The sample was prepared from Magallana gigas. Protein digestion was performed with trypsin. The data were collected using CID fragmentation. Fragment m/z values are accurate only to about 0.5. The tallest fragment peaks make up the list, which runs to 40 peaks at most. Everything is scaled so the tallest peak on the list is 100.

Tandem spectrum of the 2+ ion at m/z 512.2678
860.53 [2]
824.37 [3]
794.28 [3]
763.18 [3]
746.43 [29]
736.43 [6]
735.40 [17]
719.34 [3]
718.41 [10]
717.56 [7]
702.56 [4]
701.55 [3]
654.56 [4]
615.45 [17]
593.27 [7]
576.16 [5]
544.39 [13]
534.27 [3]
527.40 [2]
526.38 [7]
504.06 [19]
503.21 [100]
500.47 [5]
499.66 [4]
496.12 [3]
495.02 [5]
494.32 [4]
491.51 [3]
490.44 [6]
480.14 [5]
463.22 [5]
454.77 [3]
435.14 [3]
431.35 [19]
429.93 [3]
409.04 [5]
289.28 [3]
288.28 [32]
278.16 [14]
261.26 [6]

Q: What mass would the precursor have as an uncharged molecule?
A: The m/z less the proton mass (1.00728), all multiplied by 2, is 1022.521 Da.

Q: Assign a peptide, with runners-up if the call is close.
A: YNMAIGLNK
Certainty: secure
Other contenders: none close

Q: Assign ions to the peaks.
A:
parent-H2O++	503.21
y7	746.43
y4	431.35
y6	615.45
a7	735.40
b2	278.16
y5	544.39
b5	593.27
y5-H2O	526.38
b4	480.14
b4-NH3	463.22

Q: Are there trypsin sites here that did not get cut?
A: Zero missed sites.

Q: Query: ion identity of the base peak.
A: What appears at m/z 503.21 is parent-H2O++, namely the whole peptide after loss of water.

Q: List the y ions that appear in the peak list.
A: y4, y5, y6 and y7.

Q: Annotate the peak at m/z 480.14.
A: m/z: 480.14 | Ion: b4 | Description: the first 4 residues (YNMA), charge 1+